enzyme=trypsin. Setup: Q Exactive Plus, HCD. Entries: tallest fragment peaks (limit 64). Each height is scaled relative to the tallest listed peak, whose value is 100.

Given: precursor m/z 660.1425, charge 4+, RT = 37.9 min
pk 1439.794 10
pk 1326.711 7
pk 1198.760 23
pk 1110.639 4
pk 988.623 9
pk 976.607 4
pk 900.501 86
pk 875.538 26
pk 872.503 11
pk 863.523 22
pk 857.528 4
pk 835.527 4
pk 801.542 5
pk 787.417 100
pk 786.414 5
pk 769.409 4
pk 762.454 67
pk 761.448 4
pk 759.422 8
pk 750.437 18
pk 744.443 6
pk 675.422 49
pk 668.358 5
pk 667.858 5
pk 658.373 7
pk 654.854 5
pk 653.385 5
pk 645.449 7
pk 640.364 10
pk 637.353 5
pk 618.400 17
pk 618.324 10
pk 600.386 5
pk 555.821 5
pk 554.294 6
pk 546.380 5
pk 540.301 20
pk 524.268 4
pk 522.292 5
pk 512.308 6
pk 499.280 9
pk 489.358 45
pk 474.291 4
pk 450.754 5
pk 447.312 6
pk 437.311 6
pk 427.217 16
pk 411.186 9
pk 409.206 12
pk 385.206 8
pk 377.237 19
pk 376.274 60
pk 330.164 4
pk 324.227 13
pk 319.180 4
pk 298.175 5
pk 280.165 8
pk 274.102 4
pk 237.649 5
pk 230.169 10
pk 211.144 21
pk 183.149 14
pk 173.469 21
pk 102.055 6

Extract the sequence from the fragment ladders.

At charge 4+, a precursor m/z of 660.1425 gives a neutral mass of 2636.541 Da.

Stepping through the y ions from the C-terminus, beginning from water plus a proton (19.018):
y1 376.274: +357.256 = K(+229.16)
y2 489.358: +113.084 = L/I
y3 618.400: +129.042 = E
y4 675.422: +57.022 = G
y5 762.454: +87.032 = S
y6 875.538: +113.084 = L/I
y7 988.623: +113.085 = L/I
y9 1198.760: +210.137 = possibly L/I + P
Going from the last y ion to the whole peptide (MH+): 1438.79 = an open gap

Stepping through the b ions from the N-terminus, beginning from a proton (1.007):
b1 377.237: +376.230 = F with the terminal +229.16
b2 474.291: +97.054 = P
b4 658.373: +184.082 = possibly P + S
b5 787.417: +129.044 = E
b6 900.501: +113.084 = L/I
b8 1110.639: +210.138 = possibly L/I + P
b10 1326.711: +216.072 = possibly D + T, or E + S
b11 1439.794: +113.083 = L/I

Reading, N- to C-terminus: [TMT6plex]-FP[184.082]EL[210.138][216.072]L[210.137]LLSGELK[TMT6plex] (unresolved stretches are given as masses). L stands for leucine or isoleucine, which have the same mass.

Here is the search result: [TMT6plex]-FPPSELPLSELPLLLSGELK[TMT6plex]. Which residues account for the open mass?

PS weighs 184.085, for the gap of 184.082.
PL weighs 210.137, for the gap of 210.138.
SE weighs 216.075, for the gap of 216.072.
PL weighs 210.137, for the gap of 210.137.
Calculated mass 2636.545 Da; observed 2636.541 Da.

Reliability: 0.99
Peaks accounted for:
102.06 → Imm-E
183.15 → int LP-CO
211.14 → int LP
230.17 → cleaved tag
274.10 → int SGE
280.17 → int PLS-H2O
298.18 → int PLS
324.23 → int LPL
330.16 → int SEL
376.27 → y(1)
377.24 → b(1)
411.19 → int PPSE
427.22 → int PSEL
437.31 → int LPLL
474.29 → b(2)
489.36 → y(2)
524.27 → int PPSEL
540.30 → int PLSEL
600.39 → y(3)-H2O
618.40 → y(3)
637.35 → int PSELPL
640.36 → b(4)-H2O
658.37 → b(4)
675.42 → y(4)
744.44 → y(5)-H2O
759.42 → a(5)
762.45 → y(5)
769.41 → b(5)-H2O
787.42 → b(5)
857.53 → y(6)-H2O
872.50 → a(6)
875.54 → y(6)
900.50 → b(6)
988.62 → y(7)
1110.64 → b(8)
1198.76 → y(9)
1326.71 → b(10)
1439.79 → b(11)